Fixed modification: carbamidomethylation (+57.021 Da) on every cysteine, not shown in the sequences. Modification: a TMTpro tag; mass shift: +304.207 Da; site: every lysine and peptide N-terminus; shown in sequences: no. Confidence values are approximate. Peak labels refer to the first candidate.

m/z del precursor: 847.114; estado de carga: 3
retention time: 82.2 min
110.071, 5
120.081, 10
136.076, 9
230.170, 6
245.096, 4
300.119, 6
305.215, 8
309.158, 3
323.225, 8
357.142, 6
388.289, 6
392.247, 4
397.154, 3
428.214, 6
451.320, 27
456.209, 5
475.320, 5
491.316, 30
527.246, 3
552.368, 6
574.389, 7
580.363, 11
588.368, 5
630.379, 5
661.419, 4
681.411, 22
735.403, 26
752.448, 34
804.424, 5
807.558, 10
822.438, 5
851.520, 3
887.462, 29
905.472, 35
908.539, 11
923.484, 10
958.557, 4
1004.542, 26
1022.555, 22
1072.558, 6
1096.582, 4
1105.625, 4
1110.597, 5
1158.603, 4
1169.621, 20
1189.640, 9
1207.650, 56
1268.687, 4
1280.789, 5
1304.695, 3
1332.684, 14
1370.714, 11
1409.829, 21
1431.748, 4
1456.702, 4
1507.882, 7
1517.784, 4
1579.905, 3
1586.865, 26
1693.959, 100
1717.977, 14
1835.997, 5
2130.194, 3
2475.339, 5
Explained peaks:
- 451.320: y1
- 580.363: y2
- 681.411: y3
- 752.448: y4
- 851.520: y5
- 908.539: y6
- 1110.597: y8
- 1207.650: y9
- 1370.714: y10
- 1517.784: y11
- 392.247: b1
- 491.316: b2
- 588.368: b3
- 735.403: b4
- 822.438: b5
- 923.484: b6
- 1022.555: b7
- 1169.621: b8
- 1332.684: b9
- 1189.640: y9-H2O
- 804.424: b5-H2O
- 905.472: b6-H2O
- 958.557: b7-CH4SO
- 1004.542: b7-H2O
- 1105.625: b8-CH4SO
- 1268.687: b9-CH4SO
- 1304.695: a9
- 245.096: internal-PM(ox)
- 300.119: internal-PSD
- 357.142: internal-PSDG
- 456.209: internal-PSDGV
- 527.246: internal-PSDGVA
- 120.081: imm F
- 136.076: imm Y
- 305.215: intact tag
Best match: SVPM(ox)STVFYPSDGVATEK
Confidence: 99%
Not ruled out: n/a
Modifications: oxidation on M4
Molecular formula: C101[13C]14H181N21[15N]4O36S
Theoretical neutral mass: 2538.3173 Da
Backbone bonds with an ion: 16 of 17
From protein: Transketolase (Tkt, P50137)
Protein positions: 439-456
Species: Rattus norvegicus
Observed mass: 2538.320 Da
Stretches of unproven order: S11-D12

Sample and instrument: Sample species: Rattus norvegicus. Conditions of this sample: material: hippocampus; time: young adult (8 weeks old at start); tmt mix: ethanol gavage and water gavage rats; fraction: 6. Digested with trypsin. The measurements were made on Q Exactive HF.